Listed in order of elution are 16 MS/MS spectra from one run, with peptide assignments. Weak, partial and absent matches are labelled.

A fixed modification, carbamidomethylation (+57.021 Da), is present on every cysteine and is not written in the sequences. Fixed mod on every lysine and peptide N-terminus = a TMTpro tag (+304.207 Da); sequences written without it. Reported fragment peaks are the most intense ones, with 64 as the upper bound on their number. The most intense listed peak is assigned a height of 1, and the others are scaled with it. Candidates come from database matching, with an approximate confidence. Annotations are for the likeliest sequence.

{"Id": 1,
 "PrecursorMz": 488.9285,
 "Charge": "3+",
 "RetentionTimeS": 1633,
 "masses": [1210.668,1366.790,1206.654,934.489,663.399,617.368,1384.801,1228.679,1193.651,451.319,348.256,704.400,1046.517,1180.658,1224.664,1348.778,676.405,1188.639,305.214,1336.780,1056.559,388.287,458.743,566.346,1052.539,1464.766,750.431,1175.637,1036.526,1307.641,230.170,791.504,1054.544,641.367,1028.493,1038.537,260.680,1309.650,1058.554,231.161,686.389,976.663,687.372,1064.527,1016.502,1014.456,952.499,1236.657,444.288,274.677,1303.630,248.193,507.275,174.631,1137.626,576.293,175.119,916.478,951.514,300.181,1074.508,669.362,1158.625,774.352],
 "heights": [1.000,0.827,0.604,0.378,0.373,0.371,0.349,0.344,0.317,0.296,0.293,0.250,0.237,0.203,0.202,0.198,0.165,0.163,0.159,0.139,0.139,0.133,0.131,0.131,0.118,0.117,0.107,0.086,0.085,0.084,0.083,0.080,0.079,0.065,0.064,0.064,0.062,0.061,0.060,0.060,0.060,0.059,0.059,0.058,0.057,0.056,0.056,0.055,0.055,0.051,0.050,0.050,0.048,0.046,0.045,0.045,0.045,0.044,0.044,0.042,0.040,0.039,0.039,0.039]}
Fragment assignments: y3 663.399, b3-H3PO4 617.368, y1 451.319, b4-H3PO4 704.400, intact tag 305.214, b6-H3PO4²⁺ 458.743, y2 566.346, parent 1464.766, y4 750.431, b1²⁺ 231.161, b6 1014.456, b2²⁺ 274.677, b6-H3PO4 916.478
Leading candidate: RSS(+79.97)SPDK, 75%; or RSSS(+79.97)PDK, 15%; or RS(+79.97)SSPDK, 5%
The peaks do not settle the modification site.

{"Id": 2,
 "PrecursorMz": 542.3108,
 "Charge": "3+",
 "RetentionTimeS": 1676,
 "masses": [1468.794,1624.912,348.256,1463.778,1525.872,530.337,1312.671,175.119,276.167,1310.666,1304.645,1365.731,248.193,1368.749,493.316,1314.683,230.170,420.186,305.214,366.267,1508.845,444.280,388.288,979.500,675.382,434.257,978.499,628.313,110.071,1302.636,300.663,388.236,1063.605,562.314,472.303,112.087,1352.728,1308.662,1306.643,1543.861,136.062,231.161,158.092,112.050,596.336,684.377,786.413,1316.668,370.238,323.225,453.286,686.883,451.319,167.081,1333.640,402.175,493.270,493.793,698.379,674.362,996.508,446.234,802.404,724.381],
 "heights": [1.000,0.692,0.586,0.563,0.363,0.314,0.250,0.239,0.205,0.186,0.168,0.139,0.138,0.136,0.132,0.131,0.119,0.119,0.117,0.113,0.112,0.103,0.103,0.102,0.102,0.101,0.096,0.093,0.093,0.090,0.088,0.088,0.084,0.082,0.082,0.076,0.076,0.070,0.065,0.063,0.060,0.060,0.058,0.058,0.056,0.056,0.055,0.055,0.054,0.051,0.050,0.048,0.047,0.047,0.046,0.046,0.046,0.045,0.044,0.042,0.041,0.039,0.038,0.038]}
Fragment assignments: parent 1624.912, y1 175.119, y2 276.167, intact tag 305.214, b6²⁺ 675.382, b1 434.257, y6 1063.605, b2 562.314, imm R-NH3 112.087, y1-NH3 158.092, y7²⁺ 596.336
Leading candidate: EQPEKETR, 90%
Stretches of unproven order: P3-E6

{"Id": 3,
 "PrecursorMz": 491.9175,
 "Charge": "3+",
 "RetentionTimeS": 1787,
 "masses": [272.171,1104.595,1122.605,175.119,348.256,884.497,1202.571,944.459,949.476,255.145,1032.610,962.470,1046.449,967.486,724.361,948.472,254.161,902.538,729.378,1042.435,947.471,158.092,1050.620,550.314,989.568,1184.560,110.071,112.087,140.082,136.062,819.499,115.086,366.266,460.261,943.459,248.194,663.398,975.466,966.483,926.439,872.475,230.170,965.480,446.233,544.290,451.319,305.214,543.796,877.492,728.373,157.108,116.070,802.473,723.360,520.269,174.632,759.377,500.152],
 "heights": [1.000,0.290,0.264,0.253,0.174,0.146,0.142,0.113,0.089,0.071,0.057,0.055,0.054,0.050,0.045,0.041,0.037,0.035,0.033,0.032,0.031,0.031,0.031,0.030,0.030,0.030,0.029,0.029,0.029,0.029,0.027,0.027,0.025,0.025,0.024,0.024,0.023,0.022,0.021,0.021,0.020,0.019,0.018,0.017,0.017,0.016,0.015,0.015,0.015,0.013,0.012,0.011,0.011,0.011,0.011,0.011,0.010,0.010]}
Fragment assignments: y2 272.171, b8-H3PO4 1104.595, y1 175.119, b8 1202.571, y2-NH3 255.145, y2-H2O 254.161, b6-H3PO4 902.538, y1-NH3 158.092, b3 550.314, b7-H3PO4 989.568, b8-H2O 1184.560, imm R-NH3 112.087, b5 819.499, b4 663.398, intact tag 305.214, y1-H2O 157.108, b5-NH3 802.473
Leading candidate: STGLRT(+79.97)SDPR, 75%; or STGLRTS(+79.97)DPR, 25%
The peaks do not settle the modification site.
Taxon: Rattus norvegicus

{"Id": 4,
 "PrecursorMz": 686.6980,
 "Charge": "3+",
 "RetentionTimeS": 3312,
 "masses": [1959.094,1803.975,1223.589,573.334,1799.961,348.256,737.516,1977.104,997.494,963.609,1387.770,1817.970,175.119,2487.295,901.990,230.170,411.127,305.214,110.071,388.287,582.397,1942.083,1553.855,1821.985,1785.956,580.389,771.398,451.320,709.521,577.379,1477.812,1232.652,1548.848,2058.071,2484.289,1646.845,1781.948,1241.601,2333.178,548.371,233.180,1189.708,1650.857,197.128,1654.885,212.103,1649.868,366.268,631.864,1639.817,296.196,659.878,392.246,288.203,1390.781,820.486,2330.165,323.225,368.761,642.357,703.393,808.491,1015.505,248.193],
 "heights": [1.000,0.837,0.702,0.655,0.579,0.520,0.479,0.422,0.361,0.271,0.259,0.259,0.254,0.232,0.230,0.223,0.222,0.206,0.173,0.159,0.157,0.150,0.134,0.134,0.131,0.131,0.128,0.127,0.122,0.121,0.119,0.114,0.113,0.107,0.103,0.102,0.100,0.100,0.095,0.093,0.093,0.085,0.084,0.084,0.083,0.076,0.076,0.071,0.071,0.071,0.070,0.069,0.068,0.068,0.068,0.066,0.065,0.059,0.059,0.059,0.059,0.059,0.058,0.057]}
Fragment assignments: y11-H3PO4 1223.589, y5 573.334, b1 737.516, y9-H3PO4 997.494, b3 963.609, b7-H3PO4 1387.770, y1 175.119, intact tag 305.214, y7-H3PO4 771.398, a1 709.521, parent 2058.071, b5 1189.708, b6²⁺ 659.878, y2 288.203, y6-H3PO4 642.357
Leading candidate: KPEPEES(+79.97)PSTIR, 98%
Taxon: Rattus norvegicus
Stretches of unproven order: P2-E3, P4-E5, P8-T10

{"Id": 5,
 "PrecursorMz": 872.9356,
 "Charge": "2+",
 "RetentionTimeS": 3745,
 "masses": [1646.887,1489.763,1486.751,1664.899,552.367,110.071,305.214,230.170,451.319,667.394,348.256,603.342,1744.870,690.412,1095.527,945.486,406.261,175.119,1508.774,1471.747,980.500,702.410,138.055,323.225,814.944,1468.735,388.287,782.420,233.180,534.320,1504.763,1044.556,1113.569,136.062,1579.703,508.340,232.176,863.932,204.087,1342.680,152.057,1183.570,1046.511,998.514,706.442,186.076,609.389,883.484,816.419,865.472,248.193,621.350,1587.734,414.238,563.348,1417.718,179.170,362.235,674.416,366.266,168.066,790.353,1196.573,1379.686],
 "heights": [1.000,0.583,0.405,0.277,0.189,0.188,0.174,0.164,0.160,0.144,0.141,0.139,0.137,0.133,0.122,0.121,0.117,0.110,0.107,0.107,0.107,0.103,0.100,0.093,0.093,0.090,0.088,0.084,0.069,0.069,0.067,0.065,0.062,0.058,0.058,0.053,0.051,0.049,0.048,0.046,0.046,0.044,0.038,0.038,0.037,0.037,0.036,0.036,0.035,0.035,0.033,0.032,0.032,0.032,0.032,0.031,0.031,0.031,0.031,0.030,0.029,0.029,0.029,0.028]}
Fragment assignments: y2 552.367, intact tag 305.214, y1 451.319, y3 667.394, b3-H3PO4 603.342, parent 1744.870, b7-H3PO4 1095.527, y5 945.486, b1 406.261, b6-H3PO4 980.500, b4-H3PO4 702.410, y4 782.420, b2 534.320, y6 1044.556, y7-H3PO4 1113.569, parent-H2O²⁺ 863.932, b5-H3PO4 865.472, b8-H3PO4 1196.573
Leading candidate: TQS(+79.97)VYDDTK, 99%
Stretches of unproven order: none

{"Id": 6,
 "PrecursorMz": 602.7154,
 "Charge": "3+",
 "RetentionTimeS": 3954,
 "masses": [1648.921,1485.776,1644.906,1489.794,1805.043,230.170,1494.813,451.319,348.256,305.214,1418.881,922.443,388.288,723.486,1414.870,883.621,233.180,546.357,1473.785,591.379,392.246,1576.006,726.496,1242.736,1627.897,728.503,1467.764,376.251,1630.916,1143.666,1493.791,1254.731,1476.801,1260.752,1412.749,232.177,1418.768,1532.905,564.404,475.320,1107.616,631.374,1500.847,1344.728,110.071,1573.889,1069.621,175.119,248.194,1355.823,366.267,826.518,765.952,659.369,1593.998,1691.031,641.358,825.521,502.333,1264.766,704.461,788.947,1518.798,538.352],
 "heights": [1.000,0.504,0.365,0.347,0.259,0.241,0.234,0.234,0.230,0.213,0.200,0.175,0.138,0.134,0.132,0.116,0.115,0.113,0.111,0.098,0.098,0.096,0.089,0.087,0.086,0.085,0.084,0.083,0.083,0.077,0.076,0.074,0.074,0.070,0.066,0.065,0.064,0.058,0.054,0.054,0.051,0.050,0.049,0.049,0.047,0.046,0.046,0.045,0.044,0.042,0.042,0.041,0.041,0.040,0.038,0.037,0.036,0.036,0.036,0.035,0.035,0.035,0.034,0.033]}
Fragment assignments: y1 451.319, intact tag 305.214, b6 1242.736, b5 1143.666, y2 564.404, y7 1069.621, b7 1355.823
Leading candidate: KSMSTVIK, 45%; or KSMSTVLK, 45%
These differ only by I and L, which have the same mass.

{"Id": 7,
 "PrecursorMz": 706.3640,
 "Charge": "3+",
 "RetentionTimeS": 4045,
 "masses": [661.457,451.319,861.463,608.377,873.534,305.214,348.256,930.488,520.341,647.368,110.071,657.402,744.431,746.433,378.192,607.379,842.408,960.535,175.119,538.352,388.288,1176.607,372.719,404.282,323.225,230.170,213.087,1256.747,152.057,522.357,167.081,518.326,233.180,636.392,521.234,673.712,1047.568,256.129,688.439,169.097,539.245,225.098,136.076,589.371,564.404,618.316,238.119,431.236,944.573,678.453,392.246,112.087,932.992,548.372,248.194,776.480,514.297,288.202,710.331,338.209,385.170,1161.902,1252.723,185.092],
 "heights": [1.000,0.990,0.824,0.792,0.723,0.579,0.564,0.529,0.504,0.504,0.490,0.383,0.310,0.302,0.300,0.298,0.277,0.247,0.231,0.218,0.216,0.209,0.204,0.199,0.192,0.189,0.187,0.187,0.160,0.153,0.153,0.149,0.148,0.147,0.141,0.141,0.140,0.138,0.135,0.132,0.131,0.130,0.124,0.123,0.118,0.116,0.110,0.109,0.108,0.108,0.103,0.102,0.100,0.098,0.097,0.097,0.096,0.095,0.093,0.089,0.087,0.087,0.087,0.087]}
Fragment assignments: y1 451.319, b5 861.463, intact tag 305.214, y2-H3PO4 520.341, b3 647.368, imm H 110.071, y3-H3PO4 657.402, y4-H3PO4 744.431, b4 746.433, y3²⁺ 378.192, y4 842.408, b6 960.535, b8 1176.607, y4-H3PO4²⁺ 372.719, b1 404.282, b2 518.326, b7 1047.568, y2 618.316
Leading candidate: VNEVDVSEVSHS(+79.97)K, 98%
Taxon: Rattus norvegicus
Stretches of unproven order: none

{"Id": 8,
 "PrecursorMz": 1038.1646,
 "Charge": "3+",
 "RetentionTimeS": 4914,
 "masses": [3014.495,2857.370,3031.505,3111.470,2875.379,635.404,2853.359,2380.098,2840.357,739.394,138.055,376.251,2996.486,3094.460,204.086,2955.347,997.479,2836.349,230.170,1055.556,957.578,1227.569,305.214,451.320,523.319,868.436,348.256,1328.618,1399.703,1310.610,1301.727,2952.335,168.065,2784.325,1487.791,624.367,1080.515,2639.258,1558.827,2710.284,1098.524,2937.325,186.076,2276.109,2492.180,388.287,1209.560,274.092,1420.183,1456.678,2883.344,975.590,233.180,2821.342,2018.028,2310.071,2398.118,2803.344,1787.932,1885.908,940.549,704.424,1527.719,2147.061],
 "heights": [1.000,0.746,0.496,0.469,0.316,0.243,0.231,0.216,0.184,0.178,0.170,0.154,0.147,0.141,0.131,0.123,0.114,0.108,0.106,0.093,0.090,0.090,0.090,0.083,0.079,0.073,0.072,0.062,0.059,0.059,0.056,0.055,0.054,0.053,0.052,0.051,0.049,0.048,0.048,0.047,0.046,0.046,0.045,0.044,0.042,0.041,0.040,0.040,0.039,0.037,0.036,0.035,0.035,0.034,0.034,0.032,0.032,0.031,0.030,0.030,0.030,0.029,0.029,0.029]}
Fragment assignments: y3 635.404, b19-H3PO4 2380.098, b4 739.394, b1 376.251, b6 997.479, y6 1055.556, y6-H3PO4 957.578, b8 1227.569, intact tag 305.214, y1 451.320, b2 523.319, b5 868.436, a1 348.256, b9 1328.618, y9 1399.703, b9-H2O 1310.610, y9-H3PO4 1301.727, y11-H3PO4 1487.791, b3 624.367, b7-H2O 1080.515, y21-H3PO4 2639.258, y12-H3PO4 1558.827, b7 1098.524, y18-H3PO4 2276.109, y20-H3PO4 2492.180, b8-H2O 1209.560, b10 1456.678, y16-H3PO4 2018.028, y14-H3PO4 1787.932, y14 1885.908, y4-H3PO4 704.424, b11 1527.719, y17-H3PO4 2147.061
Leading candidate: AFTDEETETQAGEASWPRS(+79.97)PSK, 98%
Stretches of unproven order: G12-E13, A14-W16, P17-S19, P20-S21

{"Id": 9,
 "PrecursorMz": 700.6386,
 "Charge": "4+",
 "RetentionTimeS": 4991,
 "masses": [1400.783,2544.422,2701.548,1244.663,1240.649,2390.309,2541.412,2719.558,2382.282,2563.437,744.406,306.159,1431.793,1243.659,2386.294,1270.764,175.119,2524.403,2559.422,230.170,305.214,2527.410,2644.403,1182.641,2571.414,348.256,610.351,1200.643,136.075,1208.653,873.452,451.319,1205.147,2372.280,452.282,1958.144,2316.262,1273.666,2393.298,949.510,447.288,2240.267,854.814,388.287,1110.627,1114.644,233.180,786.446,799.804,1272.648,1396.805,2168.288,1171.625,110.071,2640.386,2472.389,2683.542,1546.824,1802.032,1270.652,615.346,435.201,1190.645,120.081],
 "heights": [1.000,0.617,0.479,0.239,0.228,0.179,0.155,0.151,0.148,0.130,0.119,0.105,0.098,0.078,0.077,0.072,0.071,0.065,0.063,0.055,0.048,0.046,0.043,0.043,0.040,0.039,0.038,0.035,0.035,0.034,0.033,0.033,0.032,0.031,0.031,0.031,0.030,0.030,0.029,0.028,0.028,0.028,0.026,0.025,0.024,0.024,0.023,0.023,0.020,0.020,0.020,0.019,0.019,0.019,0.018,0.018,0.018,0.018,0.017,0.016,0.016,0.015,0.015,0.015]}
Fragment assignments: y6 744.406, y2 306.159, y10-H3PO4 1431.793, b6 1270.764, y1 175.119, intact tag 305.214, a1 348.256, b3 610.351, imm Y 136.075, y7 873.452, b10-H3PO4 1958.144, b2 447.288, b8-H3PO4 1396.805, b12-H3PO4 2168.288, y11-H3PO4 1546.824, y3 435.201
Leading candidate: AAYLKDGS(+79.97)KEPIVEMR, 90%
Taxon: Rattus norvegicus
Stretches of unproven order: A1-A2, L4-D6, G7-K9, P11-V13

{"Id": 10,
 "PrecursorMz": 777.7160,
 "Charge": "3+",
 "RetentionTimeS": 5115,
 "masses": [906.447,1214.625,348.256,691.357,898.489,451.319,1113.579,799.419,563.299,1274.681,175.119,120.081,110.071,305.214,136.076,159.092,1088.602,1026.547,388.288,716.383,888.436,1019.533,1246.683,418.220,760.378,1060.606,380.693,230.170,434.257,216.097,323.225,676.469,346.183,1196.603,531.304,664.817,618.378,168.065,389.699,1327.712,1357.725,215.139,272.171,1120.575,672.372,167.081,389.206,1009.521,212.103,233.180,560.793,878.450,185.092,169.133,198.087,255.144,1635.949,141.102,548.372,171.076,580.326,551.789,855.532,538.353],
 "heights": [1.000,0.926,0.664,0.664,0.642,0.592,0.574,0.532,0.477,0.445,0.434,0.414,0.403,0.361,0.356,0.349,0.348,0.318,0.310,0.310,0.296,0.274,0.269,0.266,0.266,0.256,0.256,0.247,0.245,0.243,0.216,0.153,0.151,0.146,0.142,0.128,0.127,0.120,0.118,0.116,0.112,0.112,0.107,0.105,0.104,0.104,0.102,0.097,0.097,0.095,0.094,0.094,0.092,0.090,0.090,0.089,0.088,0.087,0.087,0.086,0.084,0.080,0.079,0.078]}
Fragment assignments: b5 906.447, y11-H3PO4 1214.625, b3 691.357, y8-H3PO4 898.489, y10-H3PO4 1113.579, y7-H3PO4 799.419, b2 563.299, y1 175.119, intact tag 305.214, imm W 159.092, y9-H3PO4 1026.547, y6 716.383, b5-H2O 888.436, b6 1019.533, y3 418.220, b4-H2O 760.378, b1 434.257, int(QS) 216.097, y4 531.304, y12-H3PO4 1327.712, int(IT) 215.139, b7 1120.575, a5 878.450, int(QS-H2O) 198.087
Leading candidate: EEQSQITSQVT(+79.97)GQIGWR, 99%
Taxon: Rattus norvegicus
Stretches of unproven order: S4-Q5, S8-T11, G12-Q13, G15-W16

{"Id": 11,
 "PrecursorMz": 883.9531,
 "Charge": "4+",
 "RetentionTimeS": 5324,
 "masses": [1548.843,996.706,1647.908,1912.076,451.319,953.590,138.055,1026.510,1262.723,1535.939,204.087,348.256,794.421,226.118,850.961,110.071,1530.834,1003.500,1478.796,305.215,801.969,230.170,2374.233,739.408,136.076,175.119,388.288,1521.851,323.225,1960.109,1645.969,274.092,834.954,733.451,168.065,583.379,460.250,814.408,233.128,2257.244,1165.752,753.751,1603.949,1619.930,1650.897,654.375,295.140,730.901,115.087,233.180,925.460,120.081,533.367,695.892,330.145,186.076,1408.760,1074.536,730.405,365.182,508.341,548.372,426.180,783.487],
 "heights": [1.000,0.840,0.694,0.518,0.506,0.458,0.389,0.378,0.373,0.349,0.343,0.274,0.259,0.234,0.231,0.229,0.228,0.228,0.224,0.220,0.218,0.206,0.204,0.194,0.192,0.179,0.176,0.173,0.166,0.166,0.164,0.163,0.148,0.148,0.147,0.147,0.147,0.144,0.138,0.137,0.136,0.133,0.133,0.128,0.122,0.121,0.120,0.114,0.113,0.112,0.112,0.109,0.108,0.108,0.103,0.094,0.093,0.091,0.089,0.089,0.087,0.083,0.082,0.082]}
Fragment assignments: y1 451.319, b7 1026.510, y9 1535.939, b5 794.421, intact tag 305.215, imm Y 136.076, y5²⁺ 583.379, y5 1165.752, b6 925.460
Leading candidate: SSSLDMTPYSTPQMS(+79.97)PATTPANKK, 45%; or SSSLDMTPYST(+79.97)PQMSPATTPANKK, 20%; or SSSLDMTPY(+79.97)STPQMSPATTPANKK, 15%; or SSSLDMTPYS(+79.97)TPQMSPATTPANKK, 10%
The peaks do not settle the modification site.
Taxon: Rattus norvegicus

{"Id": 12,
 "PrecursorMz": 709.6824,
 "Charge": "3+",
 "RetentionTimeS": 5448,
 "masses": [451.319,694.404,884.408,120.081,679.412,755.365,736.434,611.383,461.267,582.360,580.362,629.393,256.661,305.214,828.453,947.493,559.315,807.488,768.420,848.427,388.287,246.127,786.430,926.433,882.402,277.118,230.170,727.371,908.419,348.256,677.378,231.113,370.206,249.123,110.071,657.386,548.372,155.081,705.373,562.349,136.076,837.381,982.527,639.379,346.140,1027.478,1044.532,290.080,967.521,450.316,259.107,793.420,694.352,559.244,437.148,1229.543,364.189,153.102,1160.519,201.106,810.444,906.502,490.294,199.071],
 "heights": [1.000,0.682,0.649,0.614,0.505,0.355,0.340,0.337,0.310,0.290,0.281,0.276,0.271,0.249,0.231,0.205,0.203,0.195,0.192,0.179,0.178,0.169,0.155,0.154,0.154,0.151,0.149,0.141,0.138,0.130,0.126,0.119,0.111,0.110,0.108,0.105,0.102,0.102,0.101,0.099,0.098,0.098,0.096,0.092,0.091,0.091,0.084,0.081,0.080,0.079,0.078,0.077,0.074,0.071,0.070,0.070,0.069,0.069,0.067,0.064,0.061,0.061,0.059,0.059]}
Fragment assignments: y1 451.319, y3 694.404, b5 884.408, imm F 120.081, b4 755.365, b2-H3PO4 461.267, y2 580.362, intact tag 305.214, y4 807.488, b5-H3PO4 786.430, int(EF) 277.118, y9-H2O²⁺ 727.371, y3-NH3 677.378, int(EF-CO) 249.123, b4-H3PO4 657.386, y2-H2O 562.349, int(EC) 290.080, y5 967.521, int(EF-H2O) 259.107, b2 559.244, int(FEC) 437.148, b7 1160.519
Leading candidate: SS(+79.97)PVEFECINEK, 90%; or S(+79.97)SPVEFECINEK, 10%
The peaks do not settle the modification site.
Taxon: Rattus norvegicus
Stretches of unproven order: S1-S2, P3-V4, F6-E7

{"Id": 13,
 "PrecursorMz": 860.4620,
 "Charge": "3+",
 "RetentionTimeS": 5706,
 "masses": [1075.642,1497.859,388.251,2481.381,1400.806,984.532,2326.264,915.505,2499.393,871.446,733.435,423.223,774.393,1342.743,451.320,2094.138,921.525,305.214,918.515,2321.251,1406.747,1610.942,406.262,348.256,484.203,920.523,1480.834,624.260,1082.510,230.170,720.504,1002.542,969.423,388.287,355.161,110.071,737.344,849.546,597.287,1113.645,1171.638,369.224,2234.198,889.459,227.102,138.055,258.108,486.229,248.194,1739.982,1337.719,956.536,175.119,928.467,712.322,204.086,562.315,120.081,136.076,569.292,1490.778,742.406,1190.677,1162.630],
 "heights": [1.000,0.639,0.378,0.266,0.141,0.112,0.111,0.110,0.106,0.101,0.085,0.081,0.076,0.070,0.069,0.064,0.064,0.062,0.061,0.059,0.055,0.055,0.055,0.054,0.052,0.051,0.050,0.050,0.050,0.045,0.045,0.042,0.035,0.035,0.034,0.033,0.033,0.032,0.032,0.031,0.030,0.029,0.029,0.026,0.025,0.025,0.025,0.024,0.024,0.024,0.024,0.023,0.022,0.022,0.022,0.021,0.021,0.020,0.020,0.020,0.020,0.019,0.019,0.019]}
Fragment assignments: y6 1075.642, y10 1497.859, y9 1400.806, b6-H3PO4 984.532, b5-H3PO4 871.446, int(PPLD) 423.223, y1 451.320, y15 2094.138, intact tag 305.214, b10-H3PO4 1406.747, y11 1610.942, int(PEQE) 484.203, y10-NH3 1480.834, b6 1082.510, y3 720.504, b5 969.423, int(PEQ) 355.161, y4 849.546, int(PEQEL) 597.287, int(PE) 227.102, int(EQ) 258.108, b1 486.229, y12 1739.982, b3 712.322, b4-H3PO4 742.406, y7 1190.677
Leading candidate: T(+79.97)PEQELPPLDPEEIRK, 99%
Stretches of unproven order: P2-E3, P8-L9, P11-E12, I14-R15

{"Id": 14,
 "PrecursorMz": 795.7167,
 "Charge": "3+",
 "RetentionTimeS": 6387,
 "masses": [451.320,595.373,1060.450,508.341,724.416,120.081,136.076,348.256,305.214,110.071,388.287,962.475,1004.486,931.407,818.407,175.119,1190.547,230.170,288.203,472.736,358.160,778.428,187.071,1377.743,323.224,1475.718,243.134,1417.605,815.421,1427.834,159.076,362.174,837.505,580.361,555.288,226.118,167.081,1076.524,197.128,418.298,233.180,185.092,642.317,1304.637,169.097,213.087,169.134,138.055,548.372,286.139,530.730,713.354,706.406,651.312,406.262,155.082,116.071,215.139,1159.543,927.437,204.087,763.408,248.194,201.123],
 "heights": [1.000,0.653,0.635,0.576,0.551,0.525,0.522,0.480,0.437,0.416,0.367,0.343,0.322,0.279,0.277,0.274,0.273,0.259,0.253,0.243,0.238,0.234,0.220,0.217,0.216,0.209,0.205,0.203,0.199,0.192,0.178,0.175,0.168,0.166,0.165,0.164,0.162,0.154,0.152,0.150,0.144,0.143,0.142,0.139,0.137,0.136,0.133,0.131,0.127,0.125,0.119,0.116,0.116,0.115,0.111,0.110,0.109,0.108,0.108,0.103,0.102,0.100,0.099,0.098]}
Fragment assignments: y1 451.320, y3 595.373, b6 1060.450, y2 508.341, y4 724.416, intact tag 305.214, b6-H3PO4 962.475, b5 931.407, int(LED) 358.160, b9 1417.605, y5 837.505, y4-H2O 706.406, b1 406.262
Leading candidate: TTT(+79.97)NEELEDMLESGK, 50%; or TT(+79.97)TNEELEDMLESGK, 45%
The peaks do not settle the modification site.
Taxon: Rattus norvegicus

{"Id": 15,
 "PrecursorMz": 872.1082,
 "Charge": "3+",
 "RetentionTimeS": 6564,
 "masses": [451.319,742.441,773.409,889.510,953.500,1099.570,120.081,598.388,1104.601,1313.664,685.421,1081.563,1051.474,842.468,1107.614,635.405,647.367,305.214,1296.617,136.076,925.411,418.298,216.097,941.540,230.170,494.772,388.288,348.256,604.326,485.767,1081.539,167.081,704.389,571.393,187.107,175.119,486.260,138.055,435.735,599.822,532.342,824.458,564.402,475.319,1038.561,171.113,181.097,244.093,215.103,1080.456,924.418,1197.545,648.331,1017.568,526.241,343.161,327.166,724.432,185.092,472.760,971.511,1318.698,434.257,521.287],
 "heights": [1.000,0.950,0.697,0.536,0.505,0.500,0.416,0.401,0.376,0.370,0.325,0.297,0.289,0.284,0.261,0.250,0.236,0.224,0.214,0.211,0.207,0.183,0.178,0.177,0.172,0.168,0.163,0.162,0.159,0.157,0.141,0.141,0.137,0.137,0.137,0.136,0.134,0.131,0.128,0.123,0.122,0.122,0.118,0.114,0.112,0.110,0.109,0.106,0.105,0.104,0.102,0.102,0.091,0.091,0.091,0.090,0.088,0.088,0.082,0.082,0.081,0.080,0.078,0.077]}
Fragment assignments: y1 451.319, y4 742.441, y11²⁺ 773.409, y5 889.510, b9-H3PO4 1099.570, imm F 120.081, y2 598.388, y7 1104.601, b11-H3PO4 1313.664, y3 685.421, b8-H2O 1051.474, b4 647.367, intact tag 305.214, b10 1296.617, b1 418.298, int(SQ) 216.097, b5 704.389, int(VS) 187.107, b3 532.342, b2 475.319, int(VD) 215.103, b9 1197.545, y6 1017.568, int(QVD) 343.161, int(PTQ) 327.166, y4-H2O 724.432, b8-H3PO4 971.511, y9 1318.698
Leading candidate: LGGDGS(+79.97)PTQVDVSQFGSFK, 99%
Taxon: Rattus norvegicus
Stretches of unproven order: S6-T8, D11-V12

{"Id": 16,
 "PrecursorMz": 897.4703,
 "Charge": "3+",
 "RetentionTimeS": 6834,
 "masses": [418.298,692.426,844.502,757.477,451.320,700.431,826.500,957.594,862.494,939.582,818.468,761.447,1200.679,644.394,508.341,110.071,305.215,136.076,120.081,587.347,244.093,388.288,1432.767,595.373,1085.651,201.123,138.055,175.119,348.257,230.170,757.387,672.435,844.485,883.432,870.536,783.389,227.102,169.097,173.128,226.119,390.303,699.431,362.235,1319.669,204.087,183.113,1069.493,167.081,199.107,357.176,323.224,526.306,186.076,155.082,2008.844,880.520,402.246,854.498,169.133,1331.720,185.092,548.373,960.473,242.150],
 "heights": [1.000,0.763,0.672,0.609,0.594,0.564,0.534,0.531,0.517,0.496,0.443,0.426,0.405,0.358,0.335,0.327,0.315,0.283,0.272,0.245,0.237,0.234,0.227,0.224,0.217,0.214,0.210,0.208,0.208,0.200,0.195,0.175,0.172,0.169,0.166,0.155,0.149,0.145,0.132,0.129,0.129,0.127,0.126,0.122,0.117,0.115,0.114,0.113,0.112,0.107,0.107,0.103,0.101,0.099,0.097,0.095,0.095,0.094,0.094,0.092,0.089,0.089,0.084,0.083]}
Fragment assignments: b1 418.298, y4 692.426, b5 844.502, b4 757.477, y1 451.320, b5-H2O 826.500, b6 957.594, y6-H3PO4 862.494, b6-H2O 939.582, y5-H3PO4 761.447, b8 1200.679, b3 644.394, y2 508.341, intact tag 305.215, int(QD) 244.093, b10 1432.767, y3 595.373, b7 1085.651, int(IS) 201.123, int(PE) 227.102, int(IS-CO) 173.128, a1 390.303, int(IS-H2O) 183.113, int(PS-H2O) 167.081, int(PE-CO) 199.107, int(IQD) 357.176, b9 1331.720, int(PS) 185.092, y6 960.473, int(IQ) 242.150
Leading candidate: IPEISIQDMTAQVTS(+79.97)PSGK, 98%
Taxon: Rattus norvegicus
Stretches of unproven order: P2-E3, A11-V13, T14-S15

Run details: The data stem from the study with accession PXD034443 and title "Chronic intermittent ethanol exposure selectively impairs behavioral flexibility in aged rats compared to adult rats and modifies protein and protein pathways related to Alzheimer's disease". Derived from Rattus norvegicus. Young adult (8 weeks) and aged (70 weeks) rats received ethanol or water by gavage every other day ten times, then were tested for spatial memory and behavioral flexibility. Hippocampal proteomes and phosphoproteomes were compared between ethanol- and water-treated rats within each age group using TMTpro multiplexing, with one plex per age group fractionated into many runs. Recorded for this sample: material: hippocampus; time: aged (70 weeks old at start); extract: phosphopeptide enrichment; tmt mix: ethanol gavage and water gavage rats; fraction: 5. Proteolytic enzyme: trypsin. Spectrometer: Q Exactive HF.